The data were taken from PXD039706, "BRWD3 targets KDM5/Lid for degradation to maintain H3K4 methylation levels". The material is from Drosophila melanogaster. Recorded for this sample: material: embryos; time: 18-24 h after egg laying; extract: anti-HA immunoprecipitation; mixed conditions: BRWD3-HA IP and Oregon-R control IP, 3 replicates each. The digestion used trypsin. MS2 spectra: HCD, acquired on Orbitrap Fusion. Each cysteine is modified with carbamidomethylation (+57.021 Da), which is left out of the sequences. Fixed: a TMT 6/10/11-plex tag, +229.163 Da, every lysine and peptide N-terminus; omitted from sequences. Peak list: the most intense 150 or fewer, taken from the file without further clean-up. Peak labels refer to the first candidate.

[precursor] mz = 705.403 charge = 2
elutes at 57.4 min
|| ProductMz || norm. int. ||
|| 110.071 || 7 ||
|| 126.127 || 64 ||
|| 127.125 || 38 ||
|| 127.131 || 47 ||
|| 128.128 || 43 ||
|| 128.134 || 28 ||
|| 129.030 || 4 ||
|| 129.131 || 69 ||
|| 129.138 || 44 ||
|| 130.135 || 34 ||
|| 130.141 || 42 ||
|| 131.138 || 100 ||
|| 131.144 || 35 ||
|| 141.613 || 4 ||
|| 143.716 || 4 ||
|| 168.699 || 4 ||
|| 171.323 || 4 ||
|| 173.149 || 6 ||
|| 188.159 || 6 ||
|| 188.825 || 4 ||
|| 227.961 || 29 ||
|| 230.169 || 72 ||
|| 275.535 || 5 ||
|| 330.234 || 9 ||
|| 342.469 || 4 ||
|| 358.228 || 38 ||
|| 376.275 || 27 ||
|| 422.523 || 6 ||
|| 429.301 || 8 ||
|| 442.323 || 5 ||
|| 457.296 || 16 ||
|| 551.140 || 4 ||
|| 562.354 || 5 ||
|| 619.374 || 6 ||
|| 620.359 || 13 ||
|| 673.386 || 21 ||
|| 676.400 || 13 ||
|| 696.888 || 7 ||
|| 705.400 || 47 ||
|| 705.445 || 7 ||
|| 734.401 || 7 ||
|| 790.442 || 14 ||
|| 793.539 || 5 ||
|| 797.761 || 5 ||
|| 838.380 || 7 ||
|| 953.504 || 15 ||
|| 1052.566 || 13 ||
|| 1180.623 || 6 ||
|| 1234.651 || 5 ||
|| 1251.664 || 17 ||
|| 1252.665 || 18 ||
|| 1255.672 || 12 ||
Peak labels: y_1 +K 376.275; y_2 +W 562.354; y_3 +G 619.374; y_4 +G 676.400; y_5 +N 790.442; y_6 +Y 953.504; y_7 +V 1052.566; b_1 +Q 358.228; b_2 +V 457.296; b_3 +Y 620.359; b_4 +N 734.401; a_1 330.234; a_2 429.301; parent-NH3 2+ 696.888; parent 2+ 705.400; intact tag 230.169; tag reporter 126.127; tag reporter 127.125; tag reporter 127.131; tag reporter 128.128; tag reporter 128.134; tag reporter 129.131; tag reporter 129.138; tag reporter 130.135; tag reporter 130.141; tag reporter 131.138; tag reporter 131.144
Possible peptides:
1. QVYNGGWK | secure, 99%
Modified residues: only the fixed ones; Formula: C60[13C]8H102N14[15N]2O16; Theoretical neutral mass: 1408.7869 Da; Share of listed intensity explained: 81%; Bonds covered: 7 of 7; Observed mass: 1408.791 Da